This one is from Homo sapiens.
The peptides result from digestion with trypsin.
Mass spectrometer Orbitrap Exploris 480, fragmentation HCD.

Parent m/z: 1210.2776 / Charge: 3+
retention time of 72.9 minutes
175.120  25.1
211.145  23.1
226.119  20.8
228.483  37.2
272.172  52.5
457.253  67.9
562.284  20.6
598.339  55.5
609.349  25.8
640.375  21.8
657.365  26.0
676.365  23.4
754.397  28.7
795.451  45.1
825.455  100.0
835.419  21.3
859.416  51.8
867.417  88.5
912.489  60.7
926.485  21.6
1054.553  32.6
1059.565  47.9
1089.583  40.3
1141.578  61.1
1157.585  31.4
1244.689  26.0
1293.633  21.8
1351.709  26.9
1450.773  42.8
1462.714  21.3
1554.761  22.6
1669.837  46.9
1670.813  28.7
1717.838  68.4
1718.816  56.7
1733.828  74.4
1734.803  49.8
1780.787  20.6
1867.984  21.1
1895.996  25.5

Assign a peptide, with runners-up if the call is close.
RQPNISVMQSPLVGVTSTPGTGQSM(ox)FSPASIGQPR
Match confidence: 0.98

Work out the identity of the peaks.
{"y8": 825.455, "y17²⁺": 867.417, "y17": 1733.828, "y4": 457.253, "b10": 1141.578, "y9": 912.489, "y2": 272.172, "y10": 1059.565, "y17-CH4SO": 1669.837, "b7": 795.451, "b13": 1450.773, "b9": 1054.553, "b14²⁺": 754.397, "b33-NH3²⁺": 1670.813, "b12": 1351.709, "y6": 657.365, "b5": 609.349, "b18": 1895.996, "y1": 175.120, "b12²⁺": 676.365, "internal PL": 211.145, "y12": 1293.633, "b8": 926.485, "y17-CH4SO²⁺": 835.419, "internal QP": 226.119, "b10-H2O²⁺": 562.284}